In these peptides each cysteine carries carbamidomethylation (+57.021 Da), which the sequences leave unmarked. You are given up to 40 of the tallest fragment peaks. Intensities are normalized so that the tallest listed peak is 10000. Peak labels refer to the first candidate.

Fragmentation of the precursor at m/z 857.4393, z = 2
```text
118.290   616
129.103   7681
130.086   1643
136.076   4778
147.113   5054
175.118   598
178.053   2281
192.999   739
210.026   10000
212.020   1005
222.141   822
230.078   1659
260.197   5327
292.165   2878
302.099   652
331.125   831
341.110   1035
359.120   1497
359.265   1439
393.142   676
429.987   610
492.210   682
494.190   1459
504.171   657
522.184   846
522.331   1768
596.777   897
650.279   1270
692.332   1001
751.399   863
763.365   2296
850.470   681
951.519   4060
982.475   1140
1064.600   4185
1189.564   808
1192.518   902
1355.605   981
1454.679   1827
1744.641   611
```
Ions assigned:
147.113,y1
260.197,y2
359.265,y3
522.331,y4
751.399,y6
850.470,y7
951.519,y8
1064.600,y9
230.078,b3
359.120,b4
522.184,b5
650.279,b6
763.365,b7
596.777,b11^2+
1355.605,b12
1454.679,b13
129.103,y1-18
130.086,y1-17
341.110,b4-18
504.171,b5-18
331.125,a4
494.190,a5
292.165,YK internal
302.099,N[+0.9840]GE internal
393.142,NDY internal
492.210,VNDY internal
136.076,Imm-Y
Possible peptides: {"GN[+0.9840]GEYKITVNDYVIK": "highly likely"}
Theoretical neutral mass: 1712.8621 Da | Bond coverage: 11 of 14 | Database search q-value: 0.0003 | Source protein: Dihydrolipoamide acetyltransferase component of pyruvate dehydrogenase complex (LtaPh_3627200, A0A640KUM4) | Protein's organism: Leishmania tarentolae | Observed mass: 1712.864 Da

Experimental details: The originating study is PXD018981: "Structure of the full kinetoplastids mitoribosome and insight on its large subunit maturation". Species in the dataset: Leishmania tarentolae and Trypanosoma cruzi cruzi. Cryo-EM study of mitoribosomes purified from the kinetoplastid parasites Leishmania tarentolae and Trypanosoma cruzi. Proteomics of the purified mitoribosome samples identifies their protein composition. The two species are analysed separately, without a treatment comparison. Enzyme used for proteolysis: trypsin. The mass spectrometer was Q Exactive.